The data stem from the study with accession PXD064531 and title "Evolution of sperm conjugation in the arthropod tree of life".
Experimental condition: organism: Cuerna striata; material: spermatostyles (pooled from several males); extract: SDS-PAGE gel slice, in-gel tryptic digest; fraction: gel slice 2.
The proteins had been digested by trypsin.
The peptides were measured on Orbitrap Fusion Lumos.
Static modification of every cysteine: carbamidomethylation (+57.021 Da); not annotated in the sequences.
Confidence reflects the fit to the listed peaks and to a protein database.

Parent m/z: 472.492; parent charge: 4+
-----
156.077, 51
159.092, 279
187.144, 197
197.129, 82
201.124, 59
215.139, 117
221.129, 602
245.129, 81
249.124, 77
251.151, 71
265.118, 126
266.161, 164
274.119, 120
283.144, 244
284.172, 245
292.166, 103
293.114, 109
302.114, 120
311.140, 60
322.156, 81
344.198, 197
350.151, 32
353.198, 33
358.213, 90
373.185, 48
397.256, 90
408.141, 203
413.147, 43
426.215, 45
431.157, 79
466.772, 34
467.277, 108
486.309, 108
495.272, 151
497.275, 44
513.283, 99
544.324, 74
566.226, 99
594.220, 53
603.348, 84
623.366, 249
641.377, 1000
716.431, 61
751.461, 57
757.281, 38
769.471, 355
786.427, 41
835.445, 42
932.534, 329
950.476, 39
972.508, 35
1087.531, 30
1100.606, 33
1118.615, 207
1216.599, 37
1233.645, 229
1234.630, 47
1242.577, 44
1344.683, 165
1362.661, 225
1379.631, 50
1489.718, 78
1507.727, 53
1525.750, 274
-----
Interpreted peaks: {"159.092": "immonium W", "187.144": "a2", "197.129": "b2-H2O", "215.139": "b2", "221.129": "internal TF-CO", "245.129": "internal PF", "249.124": "internal TF", "251.151": "internal LH", "265.118": "internal YE-CO", "266.161": "y2-H2O", "274.119": "internal DW-CO", "283.144": "internal FY-CO", "284.172": "y2", "292.166": "internal YK", "293.114": "internal YE", "302.114": "internal DW", "311.140": "internal FY", "322.156": "internal WY-CO", "344.198": "b3-H2O", "350.151": "internal WY", "358.213": "internal PFL", "397.256": "y3", "408.141": "internal YED", "413.147": "internal EDW-H2O", "431.157": "internal EDW", "466.772": "y7++", "486.309": "internal KPFL", "495.272": "internal PFLH", "544.324": "y4", "594.220": "internal YEDW", "641.377": "y5", "769.471": "y6", "932.534": "y7", "1118.615": "y8", "1233.645": "y9", "1344.683": "y10-H2O", "1507.727": "y11-H2O", "1525.750": "y11"}
Peptide: ITFYEDWYKPFLHK, probability 99%
Mods: none; Molecular formula: C95H127N19O22; Explained intensity: 79%; Order not fixed by the main ion series: I1-T2, Y4-E5, H13-K14